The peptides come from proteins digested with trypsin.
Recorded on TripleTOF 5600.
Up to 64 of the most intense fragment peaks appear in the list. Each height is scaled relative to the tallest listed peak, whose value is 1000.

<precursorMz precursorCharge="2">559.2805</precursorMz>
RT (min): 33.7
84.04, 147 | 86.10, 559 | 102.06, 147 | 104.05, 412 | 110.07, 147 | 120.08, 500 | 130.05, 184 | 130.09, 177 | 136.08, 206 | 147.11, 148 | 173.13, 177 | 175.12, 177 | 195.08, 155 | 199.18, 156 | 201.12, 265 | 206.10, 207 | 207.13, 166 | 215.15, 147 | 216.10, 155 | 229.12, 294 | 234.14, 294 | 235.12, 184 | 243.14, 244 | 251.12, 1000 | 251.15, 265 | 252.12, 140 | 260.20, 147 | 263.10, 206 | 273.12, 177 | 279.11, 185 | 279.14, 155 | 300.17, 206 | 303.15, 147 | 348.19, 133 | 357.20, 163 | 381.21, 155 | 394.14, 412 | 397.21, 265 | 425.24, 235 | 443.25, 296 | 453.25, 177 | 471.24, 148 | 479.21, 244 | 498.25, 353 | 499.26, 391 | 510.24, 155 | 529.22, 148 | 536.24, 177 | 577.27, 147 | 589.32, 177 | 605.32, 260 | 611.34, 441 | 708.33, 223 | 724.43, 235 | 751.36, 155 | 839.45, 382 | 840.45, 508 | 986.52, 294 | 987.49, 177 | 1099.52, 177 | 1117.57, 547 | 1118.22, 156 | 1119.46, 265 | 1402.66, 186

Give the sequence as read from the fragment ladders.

Neutral precursor mass: 1116.546 Da, from m/z 559.2805 at charge 2+.

y ladder, read from the C-terminal end, beginning with water plus a proton (19.018):
y1 147.11: +128.09 = K
y2 234.14: +87.03 = S
y3 397.21: +163.07 = Y
y4 498.25: +101.04 = T
y5 611.34: +113.09 = L/I
y6 724.43: +113.09 = L/I
y7 839.45: +115.02 = D
y8 986.52: +147.07 = F
Subtracting the last y ion from MH+: 131.03 = M

Here is the b series, read from the N-terminus and starting from a proton (1.007):
b2 279.11: +278.10 = a gap that may be D + Y, or F + M (this step gives no order)
b3 394.14: +115.03 = D

Record: peptide MFDLITYSK, matched; mass 1116.553 Da, calculated. The steps do not tell L from I, so the letters chosen there are not shown by the ladders.

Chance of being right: 0.99
Marked peaks: y1 +K 147.11, y2 +S 234.14, y3 +Y 397.21, y4 +T 498.25, y5 +I 611.34, y6 +L 724.43, y7 +D 839.45, y8 +F 986.52, b2 +MF 279.11, b3 +D 394.14, y1-17 130.09, a2 251.12, int. DLIT 443.25, L/I immonium 86.10, M immonium 104.05, F immonium 120.08, Y immonium 136.08